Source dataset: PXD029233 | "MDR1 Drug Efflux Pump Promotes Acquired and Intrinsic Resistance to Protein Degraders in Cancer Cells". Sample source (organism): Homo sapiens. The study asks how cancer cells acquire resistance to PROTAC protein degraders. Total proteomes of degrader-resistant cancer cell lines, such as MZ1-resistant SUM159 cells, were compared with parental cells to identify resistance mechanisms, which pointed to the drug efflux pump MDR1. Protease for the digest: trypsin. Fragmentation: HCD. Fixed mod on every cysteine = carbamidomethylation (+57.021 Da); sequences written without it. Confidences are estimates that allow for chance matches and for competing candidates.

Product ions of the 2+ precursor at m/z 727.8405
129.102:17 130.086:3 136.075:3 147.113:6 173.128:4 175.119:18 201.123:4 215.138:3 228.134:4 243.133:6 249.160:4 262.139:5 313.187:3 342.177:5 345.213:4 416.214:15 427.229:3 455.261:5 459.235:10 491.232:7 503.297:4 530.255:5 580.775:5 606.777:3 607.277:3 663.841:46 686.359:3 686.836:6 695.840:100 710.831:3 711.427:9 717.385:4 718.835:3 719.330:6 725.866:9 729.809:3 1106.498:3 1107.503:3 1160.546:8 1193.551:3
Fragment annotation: y1 +K 147.113, y2 +D 262.139, y10^2 606.777, b2 +LE 243.133, b10 1193.551, y1-18 129.102, y1-17 130.086, a2 215.138, precursor-18^2 718.835, precursor-17^2 719.330, imm. Y 136.075, y10^2 iso1 607.277
Possible sequences:
#1 LELYSNRDSDDK [probable]
Modifications: none | Calculated mass: 1453.6685 Da | Precursor mass error: -1.4 ppm | Intensity explained: 17% | Bonds covered: 3 of 11 | Organism: Homo sapiens | Precursor neutral mass: 1453.666 Da | Stretches of unproven order: L1-E2, L3-D10